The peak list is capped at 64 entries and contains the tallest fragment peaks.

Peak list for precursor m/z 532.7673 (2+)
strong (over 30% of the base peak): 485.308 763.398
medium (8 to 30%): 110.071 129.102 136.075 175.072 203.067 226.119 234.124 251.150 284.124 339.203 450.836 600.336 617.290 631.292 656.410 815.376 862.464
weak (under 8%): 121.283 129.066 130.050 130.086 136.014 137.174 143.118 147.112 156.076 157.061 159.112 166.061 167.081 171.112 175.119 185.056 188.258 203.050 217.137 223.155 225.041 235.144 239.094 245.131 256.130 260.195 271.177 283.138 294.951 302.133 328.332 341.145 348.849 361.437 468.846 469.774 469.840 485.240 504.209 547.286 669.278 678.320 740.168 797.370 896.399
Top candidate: DSVYDPQLK (99%)
Mods: none
Molecular formula: C47H73N11O17
Explained intensity: 58%
Cleavages seen: 6 of 8
Protein: Carbonic anhydrase 5A, mitochondrial (CA5A, P35218)
Protein positions: 73-81
Observed mass: 1063.520 Da
Order not fixed by the main ion series: D1-S2, P6-Q7
Peak identities: y4 at 485.308, y6 at 763.398, int(PQ) at 226.119, b3-H2O at 284.124, y5 at 600.336, a2 at 175.072, b2 at 203.067, y7 at 862.464, int(PQL) at 339.203, imm(Y) at 136.075, y1-H2O at 129.102, b2-H2O at 185.056, int(YDPQ) at 504.209, y1 at 147.112, y2 at 260.195, b3 at 302.133, int(DPQ) at 341.145, y1-NH3 at 130.086

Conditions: The origin of the sample is Homo sapiens. The protease used was trypsin. Fragmentation used: HCD.